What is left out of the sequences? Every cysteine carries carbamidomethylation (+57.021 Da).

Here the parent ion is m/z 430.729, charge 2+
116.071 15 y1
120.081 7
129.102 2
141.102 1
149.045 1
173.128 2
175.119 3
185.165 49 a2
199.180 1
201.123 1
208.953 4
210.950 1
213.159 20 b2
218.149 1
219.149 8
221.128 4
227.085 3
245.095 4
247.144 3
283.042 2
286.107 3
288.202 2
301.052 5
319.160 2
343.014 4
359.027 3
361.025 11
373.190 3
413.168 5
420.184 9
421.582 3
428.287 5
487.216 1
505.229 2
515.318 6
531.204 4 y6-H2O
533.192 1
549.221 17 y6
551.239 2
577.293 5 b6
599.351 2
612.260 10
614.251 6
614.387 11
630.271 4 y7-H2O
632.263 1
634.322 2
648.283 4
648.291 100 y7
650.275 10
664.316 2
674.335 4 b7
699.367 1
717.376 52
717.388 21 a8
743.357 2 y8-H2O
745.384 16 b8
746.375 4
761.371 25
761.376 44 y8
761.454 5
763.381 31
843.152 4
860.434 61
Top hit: VLVEGGPAP and a sodium ion in place of a proton (+21.982 Da), position not fixed by the fragments (90%)

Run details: Species of origin: Homo sapiens. The digest was prepared with trypsin. Instrument: Orbitrap Fusion Lumos. Multiply charged fragments may be listed at their singly charged m/z, since the data were charge-deconvoluted.